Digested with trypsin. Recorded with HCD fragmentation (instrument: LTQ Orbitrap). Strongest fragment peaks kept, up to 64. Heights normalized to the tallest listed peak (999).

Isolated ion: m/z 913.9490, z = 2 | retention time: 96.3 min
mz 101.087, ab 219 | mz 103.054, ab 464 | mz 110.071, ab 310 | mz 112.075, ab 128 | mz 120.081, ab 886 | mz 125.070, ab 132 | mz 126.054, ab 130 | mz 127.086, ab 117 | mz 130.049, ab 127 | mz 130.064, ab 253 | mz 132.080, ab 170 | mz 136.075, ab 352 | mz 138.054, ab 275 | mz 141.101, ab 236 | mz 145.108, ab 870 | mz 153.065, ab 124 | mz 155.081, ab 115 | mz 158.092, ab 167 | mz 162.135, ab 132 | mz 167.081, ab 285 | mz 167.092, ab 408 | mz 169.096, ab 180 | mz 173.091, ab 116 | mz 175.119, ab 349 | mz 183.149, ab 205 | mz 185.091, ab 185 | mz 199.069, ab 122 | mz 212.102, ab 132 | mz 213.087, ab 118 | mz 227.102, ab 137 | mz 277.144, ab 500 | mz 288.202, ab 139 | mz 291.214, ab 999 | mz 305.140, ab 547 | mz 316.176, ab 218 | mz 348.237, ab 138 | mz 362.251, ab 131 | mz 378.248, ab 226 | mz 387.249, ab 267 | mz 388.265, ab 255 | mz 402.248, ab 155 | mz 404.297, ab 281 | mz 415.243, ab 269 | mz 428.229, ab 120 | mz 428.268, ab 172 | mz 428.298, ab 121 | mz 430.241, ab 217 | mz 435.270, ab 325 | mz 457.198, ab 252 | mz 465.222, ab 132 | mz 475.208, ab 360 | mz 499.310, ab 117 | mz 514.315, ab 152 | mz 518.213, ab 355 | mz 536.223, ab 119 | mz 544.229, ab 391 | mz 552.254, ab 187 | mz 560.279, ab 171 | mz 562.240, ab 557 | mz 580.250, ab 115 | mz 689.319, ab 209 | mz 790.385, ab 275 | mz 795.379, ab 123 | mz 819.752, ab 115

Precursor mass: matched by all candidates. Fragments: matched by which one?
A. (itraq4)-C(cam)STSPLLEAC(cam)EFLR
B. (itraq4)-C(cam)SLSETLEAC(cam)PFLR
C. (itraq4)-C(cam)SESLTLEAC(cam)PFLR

A: (itraq4)-C(cam)STSPLLEAC(cam)EFLR.

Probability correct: 99%
Peak annotations: 120.081 imm. F | 145.108 intact tag | 562.240 b4-H2O | 305.140 b1 | 277.144 a1 | 475.208 b3-H2O | 175.119 y1 | 435.270 y3 | 790.385 b6 | 552.254 a4 | 158.092 y1-NH3 | 288.202 y2 | 465.222 a3 | 795.379 y6 | 580.250 b4